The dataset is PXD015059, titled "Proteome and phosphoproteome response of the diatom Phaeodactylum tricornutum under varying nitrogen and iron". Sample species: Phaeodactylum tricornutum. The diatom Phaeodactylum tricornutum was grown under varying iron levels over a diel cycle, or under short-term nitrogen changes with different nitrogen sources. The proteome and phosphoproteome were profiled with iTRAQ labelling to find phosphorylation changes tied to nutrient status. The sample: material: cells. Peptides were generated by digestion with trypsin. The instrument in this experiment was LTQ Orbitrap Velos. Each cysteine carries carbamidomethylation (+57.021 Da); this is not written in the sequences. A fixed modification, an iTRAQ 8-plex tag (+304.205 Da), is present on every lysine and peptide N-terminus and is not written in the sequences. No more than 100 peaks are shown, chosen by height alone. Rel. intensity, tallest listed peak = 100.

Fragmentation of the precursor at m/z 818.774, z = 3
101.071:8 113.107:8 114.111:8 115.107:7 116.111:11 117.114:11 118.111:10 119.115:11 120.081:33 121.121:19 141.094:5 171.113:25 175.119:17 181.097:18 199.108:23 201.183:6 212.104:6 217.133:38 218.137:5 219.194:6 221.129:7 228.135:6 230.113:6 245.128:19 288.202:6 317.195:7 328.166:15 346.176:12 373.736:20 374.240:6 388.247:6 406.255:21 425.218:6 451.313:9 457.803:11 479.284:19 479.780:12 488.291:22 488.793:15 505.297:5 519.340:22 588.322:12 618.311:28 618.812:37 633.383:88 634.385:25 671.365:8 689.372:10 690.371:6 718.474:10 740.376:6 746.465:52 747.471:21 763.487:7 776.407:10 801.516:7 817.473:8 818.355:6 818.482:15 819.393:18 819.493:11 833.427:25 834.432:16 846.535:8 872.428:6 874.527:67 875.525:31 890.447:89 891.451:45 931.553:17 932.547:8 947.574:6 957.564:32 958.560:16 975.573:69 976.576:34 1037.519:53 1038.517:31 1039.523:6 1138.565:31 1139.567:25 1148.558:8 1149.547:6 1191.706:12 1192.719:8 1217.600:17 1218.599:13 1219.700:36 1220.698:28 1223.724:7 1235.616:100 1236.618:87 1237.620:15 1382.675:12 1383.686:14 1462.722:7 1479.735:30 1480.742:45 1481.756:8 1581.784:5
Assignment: TLNLQTPFPTFGGSTGGWLR (high)
Mods: only the fixed ones
Explained intensity: 84%
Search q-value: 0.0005
Source protein: Photosystem I reaction center subunit II (psaD, A0A6B9XSC4)
Species: Phaeodactylum tricornutum
Measured neutral mass: 2453.300 Da
Order not fixed by the main ion series: G16-W18
Peak annotations: 175.119 [y1+ +R], 288.202 [y2+ +L], 588.322 [y5+ +GGW], 689.372 [y6+ +T], 776.407 [y7+ +S], 833.427 [y8+ +G], 890.447 [y9+ +G], 1037.519 [y10+ +F], 1138.565 [y11+ +T], 1235.616 [y12+ +P], 618.311 [y12++], 1382.675 [y13+ +F], 1479.735 [y14+ +P], 740.376 [y14++], 406.255 [b1+ +T], 519.340 [b2+ +L], 633.383 [b3+ +N], 746.465 [b4+ +L], 874.527 [b5+ +Q], 975.573 [b6+ +T], 1219.700 [b8+ +PF], 671.365 [y6-H2O+], 872.428 [y9-H2O+], 1217.600 [y12-H2O+], 1462.722 [y14-NH3+], 957.564 [b6-H2O+], 718.474 [a4+], 846.535 [a5+], 1191.706 [a8+], 171.113 [internal-TP-CO], 181.097 [internal-TP-H2O], 199.108 [internal-TP], 212.104 [internal-QT-H2O], 217.133 [internal-PF-CO], 228.135 [internal-LN], 230.113 [internal-QT], 245.128 [internal-PF], 328.166 [internal-TPF-H2O], 346.176 [internal-TPF], 101.071 [immonium Q], 113.107 [reporter ion], 114.111 [reporter ion], 115.107 [reporter ion], 116.111 [reporter ion], 117.114 [reporter ion], 118.111 [reporter ion], 119.115 [reporter ion], 121.121 [reporter ion], 218.137 [internal-PF-CO iso1], 618.812 [y12++ iso1], 634.385 [b3+ iso1], 690.371 [y6+ iso1], 747.471 [b4+ iso1], 834.432 [y8+ iso1], 875.525 [b5+ iso1], 891.451 [y9+ iso1], 958.560 [b6-H2O+ iso1], 976.576 [b6+ iso1], 1038.517 [y10+ iso1], 1039.523 [y10+ iso2], 1139.567 [y11+ iso1], 1192.719 [a8+ iso1], 1218.599 [y12-H2O+ iso1], 1220.698 [b8+ iso1], 1236.618 [y12+ iso1], 1237.620 [y12+ iso2], 1383.686 [y13+ iso1], 1480.742 [y14+ iso1], 1481.756 [y14+ iso2]